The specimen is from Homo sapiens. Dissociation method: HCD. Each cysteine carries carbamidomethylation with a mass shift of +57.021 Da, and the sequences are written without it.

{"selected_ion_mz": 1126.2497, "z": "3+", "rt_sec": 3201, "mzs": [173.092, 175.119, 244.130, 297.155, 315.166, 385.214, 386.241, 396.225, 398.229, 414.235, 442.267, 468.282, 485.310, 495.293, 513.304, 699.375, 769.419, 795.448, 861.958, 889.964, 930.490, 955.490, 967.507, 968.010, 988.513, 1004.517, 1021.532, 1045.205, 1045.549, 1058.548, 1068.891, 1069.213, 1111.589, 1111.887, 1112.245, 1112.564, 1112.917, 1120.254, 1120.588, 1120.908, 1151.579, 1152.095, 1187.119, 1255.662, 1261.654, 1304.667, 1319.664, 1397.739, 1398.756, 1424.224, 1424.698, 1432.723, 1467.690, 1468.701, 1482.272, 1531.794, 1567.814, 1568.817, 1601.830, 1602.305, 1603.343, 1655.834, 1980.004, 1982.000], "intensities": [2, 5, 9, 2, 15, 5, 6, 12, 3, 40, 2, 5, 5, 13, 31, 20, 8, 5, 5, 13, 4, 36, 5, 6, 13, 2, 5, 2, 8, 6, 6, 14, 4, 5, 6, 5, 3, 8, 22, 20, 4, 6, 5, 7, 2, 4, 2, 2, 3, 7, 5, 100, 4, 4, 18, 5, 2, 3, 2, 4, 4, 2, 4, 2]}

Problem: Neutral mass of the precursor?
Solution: Evaluating 3 × (m/z − 1.00728) gives 3375.727 Da.

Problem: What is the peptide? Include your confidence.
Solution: TAAAVVPEQHASVAGQHPLDWLLTDRGPFHR (prob. 99%)

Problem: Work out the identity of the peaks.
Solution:
175.119  y1 +R
769.419  y6
385.214  y6^2
1397.739  y11
699.375  y11^2
861.958  y14^2 +PLD
930.490  y15^2 +H
1058.548  y18^2 +AGQ
1151.579  y20^2 +SV
1187.119  y21^2 +A
1255.662  y22^2 +H
1319.664  y23^2 +Q
1432.723  y25^2 +PE
1482.272  y26^2 +V
1531.794  y27^2 +V
1045.205  y28^3 +A
1068.891  y29^3 +A
173.092  b2 +TA
244.130  b3 +A
315.166  b4 +A
414.235  b5 +V
513.304  b6 +V
1004.517  b10
1261.654  b13 +ASV
1980.004  b20
1304.667  b25^2
1601.830  b30^2
1424.224  y25-NH3^2
297.155  b4-H2O
396.225  b5-H2O
495.293  b6-H2O
386.241  a5
485.310  a6
1120.254  precursor-H2O^3
1120.588  precursor-NH3^3